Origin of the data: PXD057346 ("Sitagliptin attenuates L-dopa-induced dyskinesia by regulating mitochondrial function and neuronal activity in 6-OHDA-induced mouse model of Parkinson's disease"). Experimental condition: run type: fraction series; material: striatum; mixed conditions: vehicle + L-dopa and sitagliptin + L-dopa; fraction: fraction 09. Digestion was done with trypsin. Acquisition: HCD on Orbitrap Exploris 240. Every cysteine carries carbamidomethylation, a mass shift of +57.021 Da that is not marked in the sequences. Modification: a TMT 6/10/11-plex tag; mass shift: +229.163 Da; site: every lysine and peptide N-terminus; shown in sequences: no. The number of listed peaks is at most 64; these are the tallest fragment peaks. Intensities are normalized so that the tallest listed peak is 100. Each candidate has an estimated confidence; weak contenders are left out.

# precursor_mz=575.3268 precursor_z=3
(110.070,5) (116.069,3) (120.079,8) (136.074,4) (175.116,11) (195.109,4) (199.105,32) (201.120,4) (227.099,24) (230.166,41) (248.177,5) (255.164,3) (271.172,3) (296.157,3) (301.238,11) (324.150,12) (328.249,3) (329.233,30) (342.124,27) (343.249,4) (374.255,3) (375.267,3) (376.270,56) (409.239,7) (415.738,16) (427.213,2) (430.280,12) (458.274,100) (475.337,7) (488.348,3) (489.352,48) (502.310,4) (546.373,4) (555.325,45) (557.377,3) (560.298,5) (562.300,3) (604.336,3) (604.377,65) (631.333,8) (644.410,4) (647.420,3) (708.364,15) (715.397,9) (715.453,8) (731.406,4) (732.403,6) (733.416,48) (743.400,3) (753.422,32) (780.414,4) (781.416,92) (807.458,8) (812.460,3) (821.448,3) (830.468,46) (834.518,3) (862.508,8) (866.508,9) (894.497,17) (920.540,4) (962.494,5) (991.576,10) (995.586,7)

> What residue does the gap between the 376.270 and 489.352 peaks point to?
The gap equals 113.082 and corresponds to leucine or isoleucine (L/I), which has a residue mass of 113.084.

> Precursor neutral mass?
1722.959 Da, obtained as 3 × (m/z − 1.00728).

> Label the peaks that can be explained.
y_1+ = 376.270; y_2+ = 489.352; y_3+ = 604.377; y_4+ = 733.416; y_5+ = 830.468; y_5++ = 415.738; b_1+ = 329.233; b_2+ = 458.274; b_3+ = 555.325; b_5+ = 781.416; b_6+ = 894.497; y_5-H2O+ = 812.460; a_1+ = 301.238; a_2+ = 430.280; a_5+ = 753.422; a_6+ = 866.508; int PP = 195.109; int EP-CO = 199.105; int EP = 227.099; int EPP = 324.150; int PED = 342.124; intact tag = 230.166

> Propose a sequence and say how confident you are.
VEPPELPEDLK - 0.99

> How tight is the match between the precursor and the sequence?
Error in ppm: -13.0 (calculated m/z 575.3343).

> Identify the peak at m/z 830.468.
The ion at m/z 830.468 is y_5+, corresponding to the last 5 residues (PEDLK), charge 1+.